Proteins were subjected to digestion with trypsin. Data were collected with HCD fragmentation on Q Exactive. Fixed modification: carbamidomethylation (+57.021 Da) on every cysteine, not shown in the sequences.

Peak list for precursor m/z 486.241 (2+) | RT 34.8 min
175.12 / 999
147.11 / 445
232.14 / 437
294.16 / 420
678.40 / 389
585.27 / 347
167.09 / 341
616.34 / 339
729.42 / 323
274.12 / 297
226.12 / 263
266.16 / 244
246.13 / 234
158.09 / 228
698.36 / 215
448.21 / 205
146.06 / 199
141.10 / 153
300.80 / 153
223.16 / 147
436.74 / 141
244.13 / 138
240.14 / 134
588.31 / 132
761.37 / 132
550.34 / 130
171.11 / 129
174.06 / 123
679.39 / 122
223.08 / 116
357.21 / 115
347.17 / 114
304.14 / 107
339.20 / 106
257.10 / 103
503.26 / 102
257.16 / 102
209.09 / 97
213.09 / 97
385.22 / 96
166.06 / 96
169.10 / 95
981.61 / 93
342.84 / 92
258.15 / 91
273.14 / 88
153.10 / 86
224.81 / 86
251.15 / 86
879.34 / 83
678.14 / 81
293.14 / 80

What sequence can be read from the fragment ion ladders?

Precursor at m/z 486.241 and 2+, hence neutral mass 970.467 Da.

y series, read from the C-terminus, beginning at water plus a proton (19.018):
y1 175.12: +156.10 = R
y2 232.14: +57.02 = G
y3 347.17: +115.03 = perhaps D
y4 448.21: +101.04 = T
y5 585.27: +137.06 = H
y6 698.36: +113.09 = L/I
Step from the final y ion to the whole peptide (MH+): 273.11 = tentatively C(+57.02) + L/I, or S + W, order unknown

These steps get as far as {273.11}LHT{115.03}GR, leaving the gaps open. L = Leu or Ile.

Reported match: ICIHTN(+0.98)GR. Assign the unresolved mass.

- IC(+57.02): calculated 273.115, observed 273.11
- N(+0.98): calculated 115.027, observed 115.03
Whole peptide: calculated 970.465 Da, measured 970.467.

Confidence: firm, 99%
Marked peaks:
y1: 175.12
y2: 232.14
y5: 585.27
b2: 274.12
a2: 246.13
y1-NH3: 158.09
y6: 698.36
y4: 448.21
y3: 347.17
y5^2: 293.14